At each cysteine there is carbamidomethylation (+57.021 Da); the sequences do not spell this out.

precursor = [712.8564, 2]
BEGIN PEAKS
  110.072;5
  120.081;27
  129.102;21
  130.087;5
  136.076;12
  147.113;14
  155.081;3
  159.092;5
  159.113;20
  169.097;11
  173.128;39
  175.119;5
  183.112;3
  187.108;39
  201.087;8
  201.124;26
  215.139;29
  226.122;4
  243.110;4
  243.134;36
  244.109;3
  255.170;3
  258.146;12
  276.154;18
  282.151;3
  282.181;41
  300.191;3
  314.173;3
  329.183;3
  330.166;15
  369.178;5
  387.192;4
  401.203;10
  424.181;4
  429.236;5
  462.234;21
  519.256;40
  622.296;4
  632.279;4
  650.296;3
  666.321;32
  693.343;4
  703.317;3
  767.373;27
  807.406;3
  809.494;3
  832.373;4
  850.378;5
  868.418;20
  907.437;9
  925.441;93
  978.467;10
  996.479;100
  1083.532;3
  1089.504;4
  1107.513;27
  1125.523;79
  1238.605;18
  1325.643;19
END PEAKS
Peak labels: {"imm F": 120.08, "y1-H2O": 129.10, "y1-NH3": 130.09, "y1": 147.11, "imm W": 159.09, "a2": 159.11, "b2-H2O": 169.10, "int SI-CO": 173.13, "int SI-H2O": 183.11, "b2": 187.11, "int EA": 201.09, "int SI": 201.12, "int IE-CO": 215.14, "int IE": 243.13, "int GW": 244.11, "y2-H2O": 258.15, "y2": 276.15, "b3-H2O": 282.18, "b3": 300.19, "int IEA": 314.17, "int SIE": 330.17, "int SIEA": 401.20, "b4": 429.24, "y3": 462.23, "y4": 519.26, "y5": 666.32, "y6": 767.37, "y7": 868.42, "y8-H2O": 907.44, "y8": 925.44, "y9-H2O": 978.47, "y9": 996.48, "y10-H2O": 1107.51, "y10": 1125.52, "y11": 1238.61, "y12": 1325.64}
Shortlist:
* VSIEAGTTFGWEK - near certain
Chemical formula: C65H97N15O21; Theoretical neutral mass: 1423.6983 Da; Precursor error: -0.1 ppm; Intensity explained: 90%; From protein: transketolase (LOC101265735, A0A3Q7HEZ3); Protein's organism: Solanum lycopersicum; Residues whose order the peaks leave open: none

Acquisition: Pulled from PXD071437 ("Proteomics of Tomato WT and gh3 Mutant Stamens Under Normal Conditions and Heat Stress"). Source species: Solanum lycopersicum. Experimental condition: strain: Micro-Tom; material: stamens from 10 mm floral buds. Digestion: trypsin. Analysis was carried out on Q Exactive.